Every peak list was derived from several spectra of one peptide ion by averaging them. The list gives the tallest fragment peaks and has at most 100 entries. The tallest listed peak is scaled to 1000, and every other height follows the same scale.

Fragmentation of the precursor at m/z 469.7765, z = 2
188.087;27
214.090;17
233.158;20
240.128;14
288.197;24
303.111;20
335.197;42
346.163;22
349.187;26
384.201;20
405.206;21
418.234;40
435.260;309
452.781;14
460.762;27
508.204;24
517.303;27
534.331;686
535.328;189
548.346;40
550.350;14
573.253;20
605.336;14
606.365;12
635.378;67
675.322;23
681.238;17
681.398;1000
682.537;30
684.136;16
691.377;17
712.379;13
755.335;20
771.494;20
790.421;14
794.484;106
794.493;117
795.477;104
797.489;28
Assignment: GSLFVFLR
Confidence: near certain, 99%
Elemental formula: C46H71N11O10
Identified fragments:
240.128: b(3)-H2O+
288.197: y(2)+
405.206: b(4)+
418.234: y(3)-NH3+
435.260: y(3)+
460.762: precursor-H2O++
517.303: y(4)-NH3+
534.331: y(4)+
535.328: y(4)+ iso1
681.398: y(5)+
794.484: y(6)+
795.477: y(6)+ iso1

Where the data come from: Taxon: Zea mays. Method used for fragmentation: CID.